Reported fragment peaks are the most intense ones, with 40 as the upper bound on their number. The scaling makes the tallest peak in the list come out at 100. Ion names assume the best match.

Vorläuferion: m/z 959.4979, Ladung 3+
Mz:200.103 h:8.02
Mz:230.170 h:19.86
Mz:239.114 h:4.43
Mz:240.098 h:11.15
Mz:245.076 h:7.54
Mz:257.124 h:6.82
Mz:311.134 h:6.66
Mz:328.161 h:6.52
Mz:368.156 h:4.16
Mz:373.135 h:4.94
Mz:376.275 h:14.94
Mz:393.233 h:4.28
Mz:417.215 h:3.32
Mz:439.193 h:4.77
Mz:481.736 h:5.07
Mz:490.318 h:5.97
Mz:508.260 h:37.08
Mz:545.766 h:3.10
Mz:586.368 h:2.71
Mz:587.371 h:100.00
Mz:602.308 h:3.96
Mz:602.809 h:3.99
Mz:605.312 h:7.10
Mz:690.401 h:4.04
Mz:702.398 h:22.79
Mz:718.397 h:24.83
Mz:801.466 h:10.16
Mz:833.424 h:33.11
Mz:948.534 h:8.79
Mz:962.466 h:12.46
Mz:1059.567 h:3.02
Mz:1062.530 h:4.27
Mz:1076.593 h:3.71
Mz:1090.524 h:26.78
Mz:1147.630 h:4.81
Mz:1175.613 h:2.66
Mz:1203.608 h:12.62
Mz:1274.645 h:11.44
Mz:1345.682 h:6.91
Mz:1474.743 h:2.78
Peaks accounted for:
376.275  y1
490.318  y2
587.371  y3
702.398  y4
801.466  y5
948.534  y6
1076.593  y7
1147.630  y8
393.233  b1
508.260  b2
605.312  b3
718.397  b4
833.424  b5
962.466  b6
1090.524  b7
1203.608  b8
1274.645  b9
1345.682  b10
1059.567  y7-NH3
690.401  a4
1062.530  a7
1175.613  a8
200.103  internal-AQ
245.076  internal-DE
257.124  internal-QQ
328.161  internal-AQQ
373.135  internal-DEQ
230.170  cleaved tag
Peptide: [+229.1629]-YDPIDEQLAAQQQAQFVDPNK[+229.1629]
Est. probability: 99%
Lower-ranked matches: none close
Modifications: a TMT 6/10/11-plex tag on the N-terminus and a TMT 6/10/11-plex tag on K21
Formula: C122[13C]8H200N30[15N]2O41
Monoisotopic mass: 2875.4758 Da
Precursor error: -1.4 ppm
Explained intensity: 88%
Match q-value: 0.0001
Protein match: RE22711p (jef, Q8SX39)
Location: 410-430
Species: Drosophila melanogaster
Residues whose order the peaks leave open: none

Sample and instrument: The biological source of the sample is Drosophila melanogaster. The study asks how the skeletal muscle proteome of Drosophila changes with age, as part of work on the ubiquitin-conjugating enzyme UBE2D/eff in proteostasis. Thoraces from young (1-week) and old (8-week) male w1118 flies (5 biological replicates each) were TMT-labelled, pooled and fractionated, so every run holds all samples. Sample details: run type: fraction series; strain: w1118; material: thorax (skeletal muscle), male; mixed conditions: age 1 week and 8 weeks; fraction: 6. Protein digestion was performed with trypsin. Recorded with HCD fragmentation (instrument: Orbitrap Fusion).